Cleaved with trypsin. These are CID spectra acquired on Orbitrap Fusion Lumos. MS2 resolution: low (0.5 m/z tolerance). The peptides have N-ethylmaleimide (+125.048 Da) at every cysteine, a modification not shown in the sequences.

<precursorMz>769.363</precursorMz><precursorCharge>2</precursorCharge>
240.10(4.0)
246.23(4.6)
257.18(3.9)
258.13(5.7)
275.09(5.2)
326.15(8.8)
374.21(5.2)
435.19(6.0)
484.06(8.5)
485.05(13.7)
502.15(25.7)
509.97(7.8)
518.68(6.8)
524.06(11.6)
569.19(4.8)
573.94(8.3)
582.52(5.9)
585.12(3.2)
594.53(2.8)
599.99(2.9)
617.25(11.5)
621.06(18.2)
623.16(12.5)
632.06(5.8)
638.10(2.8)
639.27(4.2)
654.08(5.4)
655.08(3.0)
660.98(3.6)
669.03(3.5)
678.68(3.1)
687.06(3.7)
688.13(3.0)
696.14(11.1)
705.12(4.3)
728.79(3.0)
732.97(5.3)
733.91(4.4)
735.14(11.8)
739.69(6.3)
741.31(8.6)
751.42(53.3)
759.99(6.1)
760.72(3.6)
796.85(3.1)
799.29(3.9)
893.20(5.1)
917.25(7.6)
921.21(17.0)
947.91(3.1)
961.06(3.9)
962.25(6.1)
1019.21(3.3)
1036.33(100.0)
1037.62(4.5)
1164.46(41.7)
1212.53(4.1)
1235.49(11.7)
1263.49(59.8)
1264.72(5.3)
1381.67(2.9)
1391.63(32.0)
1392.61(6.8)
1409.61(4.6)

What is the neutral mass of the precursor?
From (m/z − 1.00728) × 2 we get 1536.711 Da.

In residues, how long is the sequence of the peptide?
Peptide length = 12 residues.

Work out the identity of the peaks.
257.18 [y2-H2O], 258.13 [y2-NH3], 275.09 [y2], 374.21 [y3], 435.19 [b3], 484.06 [y4-H2O], 485.05 [y4-NH3], 502.15 [y4], 524.06 [y8++], 617.25 [y5], 621.06 [b5], 623.16 [b10-H2O++], 696.14 [b11++], 735.14 [b6], 917.25 [y7], 921.21 [b7], 1019.21 [b8-NH3], 1036.33 [b8], 1164.46 [b9], 1235.49 [a10], 1263.49 [b10], 1381.67 [y11], 1391.63 [b11], 1392.61 [b11 M+1]

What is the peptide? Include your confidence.
RFMGENWDQVQK
Posterior probability: 0.99

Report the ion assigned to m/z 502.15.
The peak at m/z 502.15 belongs to y4, i.e. the last 4 residues (QVQK), charge 1+.

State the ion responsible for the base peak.
It is b8 at m/z 1036.33: the first 8 residues (RFMGENWD), charge 1+.